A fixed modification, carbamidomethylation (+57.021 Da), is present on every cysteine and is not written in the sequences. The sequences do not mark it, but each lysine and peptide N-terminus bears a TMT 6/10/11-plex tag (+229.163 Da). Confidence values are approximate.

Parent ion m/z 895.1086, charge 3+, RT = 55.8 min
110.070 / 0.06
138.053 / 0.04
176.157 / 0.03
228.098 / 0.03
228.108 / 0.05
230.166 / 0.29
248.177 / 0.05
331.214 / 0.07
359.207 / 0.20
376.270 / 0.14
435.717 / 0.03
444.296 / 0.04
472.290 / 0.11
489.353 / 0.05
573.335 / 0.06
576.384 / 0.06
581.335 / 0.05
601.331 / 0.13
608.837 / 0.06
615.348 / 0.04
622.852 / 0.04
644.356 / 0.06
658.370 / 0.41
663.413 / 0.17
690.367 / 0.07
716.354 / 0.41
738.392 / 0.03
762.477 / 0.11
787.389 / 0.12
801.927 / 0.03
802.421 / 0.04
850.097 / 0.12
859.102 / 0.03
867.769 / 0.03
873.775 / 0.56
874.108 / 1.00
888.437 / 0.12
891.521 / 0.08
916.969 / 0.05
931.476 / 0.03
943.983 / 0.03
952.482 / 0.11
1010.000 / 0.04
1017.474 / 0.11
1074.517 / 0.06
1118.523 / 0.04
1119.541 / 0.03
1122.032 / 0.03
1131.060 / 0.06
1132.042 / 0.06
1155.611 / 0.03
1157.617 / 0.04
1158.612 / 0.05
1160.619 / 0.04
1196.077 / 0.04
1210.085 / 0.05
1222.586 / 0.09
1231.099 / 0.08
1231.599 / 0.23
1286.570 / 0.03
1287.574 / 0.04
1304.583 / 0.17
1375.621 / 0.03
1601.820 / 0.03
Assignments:
376.27  y1 +K
489.35  y2 +L
576.38  y3 +S
663.41  y4 +S
762.48  y5 +V
891.52  y6 +E
581.34  y8(2+) +NR
690.37  y10(2+) +AM[Oxidation]
359.21  b1 +E
472.29  b2 +L
601.33  b3 +E
716.35  b4 +D
787.39  b5 +A
888.44  b6 +T
1017.47  b7 +E
1118.52  b8 +T
1304.58  b10 +AD
1375.62  b11 +A
658.37  y10-CH4SO(2+)
1286.57  b10-H2O
331.21  a1
444.30  a2
573.34  a3
873.78  precursor-CH4SO(3+)
230.17  intact tag
874.11  precursor-CH4SO(3+) 13C
1287.57  b10-H2O 13C
Ranked matches:
  ELEDATETADAM[Oxidation]NREVSSLK - almost certain
Modifications: oxidation on M12
Molecular formula: C105[13C]8H189N27[15N]2O43S
Calculated monoisotopic mass: 2682.3424 Da
Bond coverage: 17 of 19
Species: Mus musculus
Order not shown by the fragments: A9-D10, N13-R14

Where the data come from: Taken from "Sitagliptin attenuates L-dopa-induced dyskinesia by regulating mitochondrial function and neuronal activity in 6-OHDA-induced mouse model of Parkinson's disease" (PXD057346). The sample under study is from Mus musculus. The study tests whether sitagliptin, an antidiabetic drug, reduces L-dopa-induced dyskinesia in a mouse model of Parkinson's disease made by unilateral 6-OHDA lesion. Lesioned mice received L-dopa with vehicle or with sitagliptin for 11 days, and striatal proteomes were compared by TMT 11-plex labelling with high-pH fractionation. The sample: run type: fraction series; material: striatum; mixed conditions: vehicle + L-dopa and sitagliptin + L-dopa; fraction: fraction 07. Enzymatic digestion was performed using trypsin. Tandem mass spectra were obtained on Orbitrap Exploris 240 by means of HCD fragmentation.